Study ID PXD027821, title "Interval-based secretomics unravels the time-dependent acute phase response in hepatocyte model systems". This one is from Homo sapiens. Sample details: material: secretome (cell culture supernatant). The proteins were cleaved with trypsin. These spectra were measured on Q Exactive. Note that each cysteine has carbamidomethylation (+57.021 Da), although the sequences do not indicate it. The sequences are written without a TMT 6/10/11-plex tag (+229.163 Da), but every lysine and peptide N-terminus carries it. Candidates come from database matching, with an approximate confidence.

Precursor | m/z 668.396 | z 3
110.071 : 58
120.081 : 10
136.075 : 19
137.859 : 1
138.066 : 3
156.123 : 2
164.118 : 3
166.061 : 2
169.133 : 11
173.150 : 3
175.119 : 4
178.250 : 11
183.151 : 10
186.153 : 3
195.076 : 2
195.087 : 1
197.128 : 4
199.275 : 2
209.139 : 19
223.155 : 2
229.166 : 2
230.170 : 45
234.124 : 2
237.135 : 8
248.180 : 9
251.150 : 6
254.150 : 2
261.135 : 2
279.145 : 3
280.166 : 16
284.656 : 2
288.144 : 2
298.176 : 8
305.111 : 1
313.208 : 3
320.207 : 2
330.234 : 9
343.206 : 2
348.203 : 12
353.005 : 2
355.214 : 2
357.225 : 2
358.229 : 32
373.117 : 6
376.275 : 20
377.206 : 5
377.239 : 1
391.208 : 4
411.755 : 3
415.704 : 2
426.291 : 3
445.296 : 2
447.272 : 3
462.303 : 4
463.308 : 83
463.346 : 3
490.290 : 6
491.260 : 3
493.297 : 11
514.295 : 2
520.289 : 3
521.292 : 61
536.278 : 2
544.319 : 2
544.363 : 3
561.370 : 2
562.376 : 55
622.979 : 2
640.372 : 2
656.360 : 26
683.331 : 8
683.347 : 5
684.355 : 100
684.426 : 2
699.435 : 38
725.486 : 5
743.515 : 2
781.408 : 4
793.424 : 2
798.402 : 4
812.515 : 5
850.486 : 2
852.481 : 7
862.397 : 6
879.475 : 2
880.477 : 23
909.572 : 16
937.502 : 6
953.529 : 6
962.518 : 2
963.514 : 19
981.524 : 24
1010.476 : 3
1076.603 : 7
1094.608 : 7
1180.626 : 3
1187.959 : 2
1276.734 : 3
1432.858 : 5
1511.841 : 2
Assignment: QYYPVTIPLHVSK
Chance of being right: 99%
Molecular formula: C90[13C]8H153N19[15N]2O23 | Calculated monoisotopic mass: 2002.1657 Da | Matched intensity: 78% | From protein: Raftlin (RFTN1, Q14699) | Protein positions: 294-306 | Protein's organism: Homo sapiens | Order taken from the database: none
Fragment assignments:
376.275,y1+
463.308,y2+
562.376,y3+
699.435,y4+
812.515,y5+
909.572,y6+
358.229,b1+
521.292,b2+
684.355,b3+
781.408,b4+
880.477,b5+
981.524,b6+
1094.608,b7+
445.296,y2-H2O+
223.155,y2-H2O++
544.363,y3-H2O+
963.514,b6-H2O+
1076.603,b7-H2O+
330.234,a1+
493.297,a2+
656.360,a3+
852.481,a5+
953.529,a6+
169.133,int(PV-CO)
197.128,int(PV)
209.139,int(HV-CO)
237.135,int(HV)
251.150,int(LH)
280.166,int(PVT-H2O)
298.176,int(PVT)
348.203,int(PLH)
447.272,int(PLHV)
110.071,immonium H
136.075,immonium Y
230.170,tag ion